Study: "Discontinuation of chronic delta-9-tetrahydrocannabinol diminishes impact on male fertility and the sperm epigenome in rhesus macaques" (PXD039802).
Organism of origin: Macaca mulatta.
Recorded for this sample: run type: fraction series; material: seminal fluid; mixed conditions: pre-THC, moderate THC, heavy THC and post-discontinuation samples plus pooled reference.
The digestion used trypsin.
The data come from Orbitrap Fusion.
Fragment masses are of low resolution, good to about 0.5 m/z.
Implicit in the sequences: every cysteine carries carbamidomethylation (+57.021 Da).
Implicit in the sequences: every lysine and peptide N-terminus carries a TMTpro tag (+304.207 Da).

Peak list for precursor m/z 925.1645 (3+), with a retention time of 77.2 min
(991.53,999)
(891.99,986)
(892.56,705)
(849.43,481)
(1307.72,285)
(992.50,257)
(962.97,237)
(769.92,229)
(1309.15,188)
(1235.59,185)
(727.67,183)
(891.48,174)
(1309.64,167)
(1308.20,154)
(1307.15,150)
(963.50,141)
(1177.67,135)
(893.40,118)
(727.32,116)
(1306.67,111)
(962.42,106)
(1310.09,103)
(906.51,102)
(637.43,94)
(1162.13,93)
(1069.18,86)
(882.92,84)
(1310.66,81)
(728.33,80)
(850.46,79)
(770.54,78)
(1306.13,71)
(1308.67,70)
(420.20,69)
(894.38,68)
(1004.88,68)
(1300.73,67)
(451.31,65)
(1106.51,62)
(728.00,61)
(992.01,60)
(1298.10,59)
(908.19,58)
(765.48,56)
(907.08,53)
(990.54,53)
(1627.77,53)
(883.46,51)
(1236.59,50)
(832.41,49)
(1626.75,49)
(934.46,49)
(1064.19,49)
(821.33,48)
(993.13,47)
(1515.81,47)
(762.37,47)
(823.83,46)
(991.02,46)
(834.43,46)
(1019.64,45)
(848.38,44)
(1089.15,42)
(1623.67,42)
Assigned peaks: y1 +K at 451.31, y2 +W at 637.43, y3 +Q at 765.48, y5 +PE at 991.53, y6 +D at 1106.51, y7++ +K at 769.92, y10++ +GTD at 906.51, y11++ +I at 962.97, y13++ +SD at 1064.19, y15++ +LN at 1177.67, b1 +D at 420.20, b5 at 849.43, b6 +I at 962.42, b7 +G at 1019.64, b9 +TD at 1235.59, b10++ +K at 834.43, b11++ +D at 891.99, b14++ +PEQ at 1069.18, b15++ +W at 1162.13, b5-NH3 at 832.41, b11-H2O++ at 882.92, b5 isotope at 850.46, b9 isotope at 1236.59
Leading candidate: DLNSDIGTDKDPEQWK, high
Mods: only the fixed ones
Elemental formula: C103[13C]21H196N24[15N]6O40
Monoisotopic mass: 2772.4752 Da
Error: -1.3 ppm
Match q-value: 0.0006
Species: Macaca mulatta
Measured neutral mass: 2772.472 Da